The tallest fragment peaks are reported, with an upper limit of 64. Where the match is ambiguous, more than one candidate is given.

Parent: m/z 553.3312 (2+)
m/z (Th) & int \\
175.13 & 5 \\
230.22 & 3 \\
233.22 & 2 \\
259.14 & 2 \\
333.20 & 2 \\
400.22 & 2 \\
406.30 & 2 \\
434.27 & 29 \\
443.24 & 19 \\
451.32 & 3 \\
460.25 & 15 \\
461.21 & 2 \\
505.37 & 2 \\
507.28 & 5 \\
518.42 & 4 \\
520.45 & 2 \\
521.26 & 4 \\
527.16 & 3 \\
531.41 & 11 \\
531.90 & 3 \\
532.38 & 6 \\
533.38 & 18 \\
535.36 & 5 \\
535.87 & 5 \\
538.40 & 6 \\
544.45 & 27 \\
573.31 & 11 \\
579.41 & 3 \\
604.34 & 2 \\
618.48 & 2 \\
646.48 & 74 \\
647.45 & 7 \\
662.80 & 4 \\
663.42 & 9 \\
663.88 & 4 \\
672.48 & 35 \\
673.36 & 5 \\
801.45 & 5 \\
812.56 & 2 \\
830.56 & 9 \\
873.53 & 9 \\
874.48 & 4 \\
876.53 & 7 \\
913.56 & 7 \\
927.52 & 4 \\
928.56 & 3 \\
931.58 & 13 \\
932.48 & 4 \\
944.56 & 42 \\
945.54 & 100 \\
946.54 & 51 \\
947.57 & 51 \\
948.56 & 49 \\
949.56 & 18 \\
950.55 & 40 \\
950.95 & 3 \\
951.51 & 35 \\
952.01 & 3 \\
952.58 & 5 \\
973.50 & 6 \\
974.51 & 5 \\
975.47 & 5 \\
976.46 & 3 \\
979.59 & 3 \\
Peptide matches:
* (+304.21)-EVLPSTR (98%)
PTMs: a TMTpro tag on the N-terminus; Chemical formula: C42[13C]7H85N11[15N]2O15; Theoretical neutral mass: 1104.6464 Da; Share of listed intensity explained: 35%; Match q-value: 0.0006; From protein: Staphylococcal nuclease domain-containing protein 1 (SND1, Q7KZF4); Position in protein: 770-776; Protein's organism: Homo sapiens
Fragment assignments: 175.13 = y1, 259.14 = y2-NH3, 406.30 = a1, 434.27 = b1, 443.24 = y4-NH3, 460.25 = y4, 461.21 = y4 isotope, 505.37 = a2, 533.38 = b2, 544.45 = precursor-H2O^2, 573.31 = y5, 618.48 = a3, 646.48 = b3, 647.45 = b3 isotope, 672.48 = y6, 673.36 = y6 isotope, 812.56 = b5-H2O, 830.56 = b5, 913.56 = b6-H2O, 931.58 = b6, 932.48 = b6 isotope

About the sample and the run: Organism(s): Homo sapiens. Proteins were subjected to digestion with trypsin. Acquisition details: instrument Orbitrap Fusion Lumos, fragmentation CID. Fragment m/z values are accurate only to about 0.5.